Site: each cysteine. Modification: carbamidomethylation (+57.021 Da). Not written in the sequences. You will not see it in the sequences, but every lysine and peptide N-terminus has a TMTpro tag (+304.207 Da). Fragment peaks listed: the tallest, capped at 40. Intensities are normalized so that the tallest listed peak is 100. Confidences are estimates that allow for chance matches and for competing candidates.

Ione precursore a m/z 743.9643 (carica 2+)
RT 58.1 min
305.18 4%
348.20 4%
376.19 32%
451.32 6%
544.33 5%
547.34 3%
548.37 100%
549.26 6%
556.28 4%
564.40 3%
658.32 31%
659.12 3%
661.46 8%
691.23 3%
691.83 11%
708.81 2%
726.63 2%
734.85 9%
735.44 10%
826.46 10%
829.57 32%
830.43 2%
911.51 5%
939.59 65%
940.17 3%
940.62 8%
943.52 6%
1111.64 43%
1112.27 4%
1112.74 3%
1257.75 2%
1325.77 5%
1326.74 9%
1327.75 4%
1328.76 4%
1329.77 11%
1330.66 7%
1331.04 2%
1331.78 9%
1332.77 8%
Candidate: APANPALPK [0.99]
Formula: C56[13C]14H117N13[15N]4O17
Calculated monoisotopic mass: 1485.9164 Da
Precursor mass error: -1.6 ppm
Backbone bonds with an ion: 6 of 8
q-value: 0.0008
Protein match: phospholipase C (KY5_7016, A0A291QKM9)
Location: 481-489
Protein's organism: Streptomyces formicae
Neutral mass: 1485.914 Da
Marked peaks:
305.18 4% ?
348.20 4% a1
376.19 32% b1
451.32 6% y1
544.33 5% b3
547.34 3% ?
548.37 100% y2
549.26 6% y2 isotope
556.28 4% y8(2+)
564.40 3% ?
658.32 31% b4
659.12 3% ?
661.46 8% y3
691.23 3% ?
691.83 11% ?
708.81 2% ?
726.63 2% ?
734.85 9% prec-H2O(2+)
735.44 10% ?
826.46 10% b6
829.57 32% y5
830.43 2% y5 isotope
911.51 5% a7
939.59 65% b7
940.17 3% ?
940.62 8% ?
943.52 6% y6
1111.64 43% y8
1112.27 4% ?
1112.74 3% ?
1257.75 2% ?
1325.77 5% ?
1326.74 9% ?
1327.75 4% ?
1328.76 4% ?
1329.77 11% ?
1330.66 7% ?
1331.04 2% ?
1331.78 9% ?
1332.77 8% ?

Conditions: This one is from Streptomyces formicae. Recorded for this sample: material: whole-cell biomass; medium: SFM agar; time: 5 days growth. Digestion: trypsin. Instrument: Orbitrap Eclipse, CID. MS2 resolution: low (0.5 m/z tolerance).